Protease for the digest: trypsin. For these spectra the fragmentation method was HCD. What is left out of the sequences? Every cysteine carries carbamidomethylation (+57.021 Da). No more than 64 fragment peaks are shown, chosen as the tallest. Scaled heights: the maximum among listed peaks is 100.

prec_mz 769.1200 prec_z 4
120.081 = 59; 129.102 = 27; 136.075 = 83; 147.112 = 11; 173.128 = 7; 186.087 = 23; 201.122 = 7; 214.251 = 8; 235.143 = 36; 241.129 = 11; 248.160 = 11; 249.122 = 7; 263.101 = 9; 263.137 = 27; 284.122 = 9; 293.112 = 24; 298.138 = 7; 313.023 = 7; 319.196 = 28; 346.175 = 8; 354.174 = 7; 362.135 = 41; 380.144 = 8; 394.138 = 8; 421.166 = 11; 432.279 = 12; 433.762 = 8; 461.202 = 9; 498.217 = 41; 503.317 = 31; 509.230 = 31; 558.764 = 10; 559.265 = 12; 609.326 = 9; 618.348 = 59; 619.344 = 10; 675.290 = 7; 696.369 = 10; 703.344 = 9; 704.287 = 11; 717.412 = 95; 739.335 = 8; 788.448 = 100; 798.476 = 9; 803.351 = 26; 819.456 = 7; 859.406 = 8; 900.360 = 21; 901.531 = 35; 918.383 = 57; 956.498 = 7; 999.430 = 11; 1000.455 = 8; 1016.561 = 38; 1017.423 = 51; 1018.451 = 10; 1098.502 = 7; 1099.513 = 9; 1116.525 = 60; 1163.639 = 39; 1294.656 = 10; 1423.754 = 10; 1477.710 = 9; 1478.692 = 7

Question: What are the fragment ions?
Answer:
mz,ion
147.11,y1+ +K
248.16,y2+ +T
319.20,y3+ +A
432.28,y4+ +L
503.32,y5+ +A
618.35,y6+ +D
717.41,y7+ +V
788.45,y8+ +A
901.53,y9+ +L
1016.56,y10+ +D
1163.64,y11+ +F
1294.66,y12+ +M
421.17,b3+ +QEY
704.29,b6+ +PEG
803.35,b7+ +V
918.38,b8+ +D
1116.53,b10+ +VV
129.10,y1-H2O+
703.34,y14-NH3++
900.36,b8-H2O+
999.43,b9-H2O+
1098.50,b10-H2O+
186.09,internal GGA
235.14,internal VY-CO
263.10,internal FD
263.14,internal VY
284.12,internal PEG
293.11,internal EY
362.14,internal YES-H2O
380.14,internal YES
498.22,internal PEGVD
120.08,immonium F
136.08,immonium Y
1099.51,b10-H2O+ isotope

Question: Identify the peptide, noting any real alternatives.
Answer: {"QEYPEGVDVVYESVGGAMFDLAVDALATK": "99%"}

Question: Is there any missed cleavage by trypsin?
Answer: No.

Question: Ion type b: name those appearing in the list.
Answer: b3, b6, b7, b8 and b10.